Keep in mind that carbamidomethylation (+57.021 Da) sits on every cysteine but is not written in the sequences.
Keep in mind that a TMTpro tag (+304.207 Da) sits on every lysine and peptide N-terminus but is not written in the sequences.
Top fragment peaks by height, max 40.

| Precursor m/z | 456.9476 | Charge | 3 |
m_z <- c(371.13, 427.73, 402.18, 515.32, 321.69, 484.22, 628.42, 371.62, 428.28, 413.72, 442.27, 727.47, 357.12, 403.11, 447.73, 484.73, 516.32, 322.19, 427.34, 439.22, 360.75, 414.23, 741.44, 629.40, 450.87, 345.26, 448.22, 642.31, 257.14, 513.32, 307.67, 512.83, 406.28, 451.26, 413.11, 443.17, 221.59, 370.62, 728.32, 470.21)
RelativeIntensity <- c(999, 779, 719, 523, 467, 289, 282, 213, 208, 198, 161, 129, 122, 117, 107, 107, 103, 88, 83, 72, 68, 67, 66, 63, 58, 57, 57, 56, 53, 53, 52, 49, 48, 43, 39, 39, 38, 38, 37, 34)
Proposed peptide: HAEVILGAVR, 0.99
Mods: only the fixed ones; Elemental formula: C55[13C]7H106N16[15N]2O16; Theoretical neutral mass: 1367.8210 Da; Error: -0.0 ppm; Bond coverage: 7 of 9; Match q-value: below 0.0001; Species: Streptomyces formicae; Observed mass: 1367.821 Da; Order not shown by the fragments: A8-R10
Fragment matches: {"345.26": "y3 +AVR", "402.18": "y4 +G", "515.32": "y5 +L", "628.42": "y6 +I", "727.47": "y7 +V", "442.27": "b1 +H", "221.59": "b1²⁺", "513.32": "b2 +A", "642.31": "b3 +E", "321.69": "b3²⁺", "741.44": "b4 +V", "371.13": "b4²⁺", "427.73": "b5²⁺ +I", "484.22": "b6²⁺ +L", "512.83": "b7²⁺ +G", "414.23": "a1", "403.11": "y4+i", "443.17": "b1+i", "516.32": "y5+i", "629.40": "y6+i", "728.32": "y7+i"}

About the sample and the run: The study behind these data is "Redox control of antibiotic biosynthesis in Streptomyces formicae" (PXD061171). Taxon: Streptomyces formicae. Experimental condition: material: whole-cell biomass; medium: SFM agar; time: 5 days growth. Protease for the digest: trypsin. Tandem mass spectra were obtained on Orbitrap Eclipse by means of CID fragmentation. Expect fragment mass errors of up to 0.5 m/z.